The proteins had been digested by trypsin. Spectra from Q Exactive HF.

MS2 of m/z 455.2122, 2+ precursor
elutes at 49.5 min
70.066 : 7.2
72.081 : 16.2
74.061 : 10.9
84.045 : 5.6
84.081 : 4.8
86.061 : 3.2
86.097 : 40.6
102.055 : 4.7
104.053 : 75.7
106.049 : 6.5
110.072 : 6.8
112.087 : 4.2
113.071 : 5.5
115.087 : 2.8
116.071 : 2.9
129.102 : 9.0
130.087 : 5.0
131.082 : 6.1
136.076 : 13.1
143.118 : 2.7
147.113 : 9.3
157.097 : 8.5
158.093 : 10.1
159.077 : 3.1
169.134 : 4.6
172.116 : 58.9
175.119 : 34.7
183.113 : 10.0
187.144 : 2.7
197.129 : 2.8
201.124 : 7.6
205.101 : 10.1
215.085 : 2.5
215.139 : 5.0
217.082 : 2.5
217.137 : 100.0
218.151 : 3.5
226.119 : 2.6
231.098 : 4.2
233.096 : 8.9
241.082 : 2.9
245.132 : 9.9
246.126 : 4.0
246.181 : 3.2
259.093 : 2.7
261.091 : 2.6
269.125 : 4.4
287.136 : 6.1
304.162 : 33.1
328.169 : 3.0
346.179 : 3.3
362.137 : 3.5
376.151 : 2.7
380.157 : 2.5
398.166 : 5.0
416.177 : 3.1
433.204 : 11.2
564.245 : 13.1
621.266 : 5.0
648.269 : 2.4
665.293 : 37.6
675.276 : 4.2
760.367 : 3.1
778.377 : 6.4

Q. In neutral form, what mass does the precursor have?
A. 908.410 Da, where the mass equals 2 times (m/z − 1.00728).

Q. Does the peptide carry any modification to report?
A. No modifications to list.

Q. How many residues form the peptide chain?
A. 7 residues.

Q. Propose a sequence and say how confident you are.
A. MLTMEER, probability 99%

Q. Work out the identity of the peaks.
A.
imm. T 74.061
imm. E-H2O 84.045
imm. L/I 86.097
imm. E 102.055
imm. M 104.053
imm. R-NH3 112.087
y(1)-NH3 158.093
y(1) 175.119
int LT-CO 187.144
int LT-H2O 197.129
int TM-CO 205.101
int TM-H2O 215.085
int LT 215.139
a(2) 217.137
int EE-CO 231.098
int TM 233.096
int EE-H2O 241.082
b(2) 245.132
int EE 259.093
int ME 261.091
y(2)-NH3 287.136
y(2) 304.162
b(3)-H2O 328.169
b(3) 346.179
int TME 362.137
y(3)-NH3 416.177
y(3) 433.204
y(4) 564.245
y(5)-NH3 648.269
y(5) 665.293
y(6)-H2O 760.367
y(6) 778.377

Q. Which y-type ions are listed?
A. y1, y2, y3, y4, y5 and y6.

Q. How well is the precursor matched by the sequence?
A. Against the calculated m/z of 455.2121, the error is +0.3 ppm.

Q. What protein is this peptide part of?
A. Coproheme decarboxylase (chdC, Q99W24), residues 159 to 165.